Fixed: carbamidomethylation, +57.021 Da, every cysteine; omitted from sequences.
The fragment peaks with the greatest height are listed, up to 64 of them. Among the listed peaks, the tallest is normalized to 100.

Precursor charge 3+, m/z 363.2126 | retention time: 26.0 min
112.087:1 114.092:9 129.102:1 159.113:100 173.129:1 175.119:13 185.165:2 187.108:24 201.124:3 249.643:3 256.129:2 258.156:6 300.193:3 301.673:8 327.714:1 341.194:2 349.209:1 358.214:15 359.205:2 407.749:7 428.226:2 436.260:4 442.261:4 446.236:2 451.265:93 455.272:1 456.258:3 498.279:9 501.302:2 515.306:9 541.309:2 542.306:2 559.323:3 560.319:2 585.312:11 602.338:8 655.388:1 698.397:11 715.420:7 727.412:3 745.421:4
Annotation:
112.087,R-NH3 immonium
159.113,a2
173.129,internal LS-CO
175.119,y1
187.108,b2
201.124,internal LS
249.643,y4-NH3²⁺
256.129,b3-H2O
258.156,y4²⁺
300.193,internal SVL
301.673,y5²⁺
341.194,internal PSR
349.209,y6-H2O²⁺
358.214,y6²⁺
407.749,y7²⁺
428.226,internal SPSR
442.261,y8-H2O²⁺
451.265,y8²⁺
498.279,y4-NH3
515.306,y4
585.312,y5-NH3
602.338,y5
698.397,y6-NH3
715.420,y6
Match: SVSVLSPSRR
Confidence in the match: 0.99
Modified residues: none
Elemental formula: C45H82N16O15
Calculated monoisotopic mass: 1086.6146 Da
Precursor error: +1.3 ppm
Explained intensity: 88%
Taxon: Homo sapiens

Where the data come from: The specimen is from Homo sapiens. Cleavage enzyme: trypsin. Fragmentation: HCD.